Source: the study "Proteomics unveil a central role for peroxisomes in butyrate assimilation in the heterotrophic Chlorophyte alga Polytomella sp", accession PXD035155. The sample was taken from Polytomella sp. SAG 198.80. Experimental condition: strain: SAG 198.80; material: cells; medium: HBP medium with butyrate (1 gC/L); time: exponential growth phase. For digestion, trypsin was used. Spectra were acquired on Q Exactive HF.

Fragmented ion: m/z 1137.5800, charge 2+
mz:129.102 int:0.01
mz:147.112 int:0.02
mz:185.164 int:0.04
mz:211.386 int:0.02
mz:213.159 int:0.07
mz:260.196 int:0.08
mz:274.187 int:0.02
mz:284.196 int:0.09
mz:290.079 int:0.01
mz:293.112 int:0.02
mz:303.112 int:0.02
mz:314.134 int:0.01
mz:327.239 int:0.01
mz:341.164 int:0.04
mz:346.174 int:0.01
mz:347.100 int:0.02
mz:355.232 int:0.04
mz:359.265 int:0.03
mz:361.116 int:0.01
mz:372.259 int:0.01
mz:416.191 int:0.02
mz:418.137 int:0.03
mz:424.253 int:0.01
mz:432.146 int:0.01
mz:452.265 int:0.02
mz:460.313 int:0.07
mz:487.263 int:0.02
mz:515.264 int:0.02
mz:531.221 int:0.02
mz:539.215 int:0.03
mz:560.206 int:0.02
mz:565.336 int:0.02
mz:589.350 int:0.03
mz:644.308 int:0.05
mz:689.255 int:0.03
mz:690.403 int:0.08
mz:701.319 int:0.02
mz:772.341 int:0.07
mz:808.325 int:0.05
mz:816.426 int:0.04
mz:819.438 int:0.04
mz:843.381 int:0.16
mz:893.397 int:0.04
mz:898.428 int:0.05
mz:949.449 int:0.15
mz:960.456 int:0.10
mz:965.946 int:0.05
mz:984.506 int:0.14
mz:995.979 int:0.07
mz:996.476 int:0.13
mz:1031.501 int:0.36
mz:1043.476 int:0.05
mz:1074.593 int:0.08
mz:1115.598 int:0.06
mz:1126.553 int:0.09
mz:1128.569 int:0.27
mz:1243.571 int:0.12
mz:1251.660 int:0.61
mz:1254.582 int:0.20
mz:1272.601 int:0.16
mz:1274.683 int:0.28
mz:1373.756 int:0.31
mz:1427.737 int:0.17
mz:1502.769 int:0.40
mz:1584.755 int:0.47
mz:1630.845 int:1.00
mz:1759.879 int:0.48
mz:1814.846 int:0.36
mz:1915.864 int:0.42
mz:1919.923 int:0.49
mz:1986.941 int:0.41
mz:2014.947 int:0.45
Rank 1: LVAAC(cam)EGAEVAERVETETVIK, probability 0.99
PTMs: carbamidomethylation on C5 | Molecular formula: C96H164N26O35S | Mass error: -5.2 ppm | Explained intensity: 70% | Bond coverage: 17 of 20 | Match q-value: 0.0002 | Measured neutral mass: 2273.145 Da | Stretches of unproven order: L1-V2, A11-E12, R13-V14
Ions assigned: y1-H2O at 129.102; y1 at 147.112; a2 at 185.164; b2 at 213.159; y2 at 260.196; b3 at 284.196; internal C(cam)E at 290.079; internal AAC(cam) at 303.112; a4 at 327.239; internal C(cam)EG at 347.100; b4 at 355.232; y3 at 359.265; internal AC(cam)E at 361.116; internal AC(cam)EG at 418.137; y4 at 460.313; a5 at 487.263; b5 at 515.264; y5 at 589.350; b6 at 644.308; y6 at 690.403; b7 at 701.319; y7 at 819.438; b18-H2O^2 at 949.449; y17^2 at 960.456; y18^2 at 995.979; y18^2 M+1 at 996.476; y19^2 at 1031.501; y9 at 1074.593; prec-H2O^2 at 1128.569; y11 at 1274.683; y12 at 1373.756; y13 at 1502.769; b15 at 1584.755; y15 at 1630.845; y16 at 1759.879; b17 at 1814.846; b18 at 1915.864; y17 at 1919.923; b19 at 2014.947